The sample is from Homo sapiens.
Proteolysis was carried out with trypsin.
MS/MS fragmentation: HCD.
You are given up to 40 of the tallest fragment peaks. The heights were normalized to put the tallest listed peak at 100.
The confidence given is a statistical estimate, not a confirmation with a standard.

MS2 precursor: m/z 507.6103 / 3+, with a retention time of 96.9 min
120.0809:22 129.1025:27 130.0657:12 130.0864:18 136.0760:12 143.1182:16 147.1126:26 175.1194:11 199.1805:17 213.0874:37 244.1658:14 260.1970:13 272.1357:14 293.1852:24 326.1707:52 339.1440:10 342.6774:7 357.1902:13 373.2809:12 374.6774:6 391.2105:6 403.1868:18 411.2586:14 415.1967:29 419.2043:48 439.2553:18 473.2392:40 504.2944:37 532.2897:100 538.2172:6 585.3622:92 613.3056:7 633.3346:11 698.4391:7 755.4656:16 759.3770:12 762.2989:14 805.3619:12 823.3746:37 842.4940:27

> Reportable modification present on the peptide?
Yes. To be listed: oxidation on M5.

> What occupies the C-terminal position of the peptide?
Lysine, symbol K.

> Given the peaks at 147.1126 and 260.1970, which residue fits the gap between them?
Here the gap is 113.0844, a match for leucine or isoleucine (L/I) with its residue mass of 113.0841.

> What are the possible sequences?
1. RDFLM[Oxidation]SGLPDLLK (very strong, 99%)

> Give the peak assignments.
imm F 120.08, y1-H2O 129.10, y1-NH3 130.09, y1 147.11, int PD 213.09, y2 260.20, b2 272.14, y5++ 293.19, int LPD 326.17, y3 373.28, b6-H2O++ 374.68, a3 391.21, b7-H2O++ 403.19, b3 419.20, int LPDL 439.26, a4 504.29, b4 532.29, y5 585.36, y6 698.44, y7 755.47, b7-CH4SO 759.38, b7-H2O 805.36, b7 823.37, y8 842.49

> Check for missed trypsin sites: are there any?
1, on the C-terminal side of R1.